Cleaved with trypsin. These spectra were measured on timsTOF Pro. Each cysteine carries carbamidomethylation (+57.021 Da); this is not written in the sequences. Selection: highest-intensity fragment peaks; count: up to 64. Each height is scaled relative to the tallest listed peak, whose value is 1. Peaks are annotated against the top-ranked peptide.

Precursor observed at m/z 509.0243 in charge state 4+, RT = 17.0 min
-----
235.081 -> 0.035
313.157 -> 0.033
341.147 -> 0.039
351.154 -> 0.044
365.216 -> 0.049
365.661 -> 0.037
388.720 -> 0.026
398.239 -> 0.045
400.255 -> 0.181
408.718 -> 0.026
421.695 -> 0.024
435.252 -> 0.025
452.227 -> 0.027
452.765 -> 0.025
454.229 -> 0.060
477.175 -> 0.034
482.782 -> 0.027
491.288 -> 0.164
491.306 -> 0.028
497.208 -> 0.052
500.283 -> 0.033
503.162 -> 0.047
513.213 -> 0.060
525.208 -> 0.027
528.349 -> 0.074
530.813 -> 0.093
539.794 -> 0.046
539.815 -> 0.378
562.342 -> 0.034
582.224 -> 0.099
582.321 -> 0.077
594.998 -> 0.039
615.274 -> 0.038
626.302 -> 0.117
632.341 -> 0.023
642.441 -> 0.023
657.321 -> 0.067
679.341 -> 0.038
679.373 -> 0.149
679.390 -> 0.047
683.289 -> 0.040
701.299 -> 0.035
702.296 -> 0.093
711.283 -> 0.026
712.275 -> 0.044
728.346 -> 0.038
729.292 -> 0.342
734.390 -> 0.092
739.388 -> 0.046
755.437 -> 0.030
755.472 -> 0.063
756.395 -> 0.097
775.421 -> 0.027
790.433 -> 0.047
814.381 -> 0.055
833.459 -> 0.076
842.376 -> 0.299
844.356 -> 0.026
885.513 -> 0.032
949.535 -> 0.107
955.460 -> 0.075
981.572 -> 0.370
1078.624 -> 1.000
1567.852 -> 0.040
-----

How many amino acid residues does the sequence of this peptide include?
The peptide has 19 residues.

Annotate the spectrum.
y4 = 400.255; y5 = 528.349; y7 = 755.472; y9 = 981.572; y9++ = 491.288; y10 = 1078.624; y10++ = 539.815; b5 = 525.208; b6 = 582.224; b7 = 729.292; b8 = 842.376; b8++ = 421.695; b9 = 955.460; y10-H2O++ = 530.813; b7-H2O = 711.283; a5 = 497.208; a7 = 701.299; a8 = 814.381; int. PEN = 341.147; int. PENI = 454.229; int. PENIK = 582.321; int. PPENIK = 679.373

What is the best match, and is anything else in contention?
DTGNHGFLLPPENIKPVGK
Reliability: almost certain

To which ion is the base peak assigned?
Ion y10 is the peak at m/z 1078.624: the last 10 residues (PPENIKPVGK), charge 1+.

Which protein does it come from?
Inactive metallocarboxypeptidase ECM14 (ECM14, P38836), residues 394 to 412.

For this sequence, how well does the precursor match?
The calculated value is m/z 509.0258, and the resulting error is -3.0 ppm.

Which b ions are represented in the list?
b5, b6, b7, b8 and b9.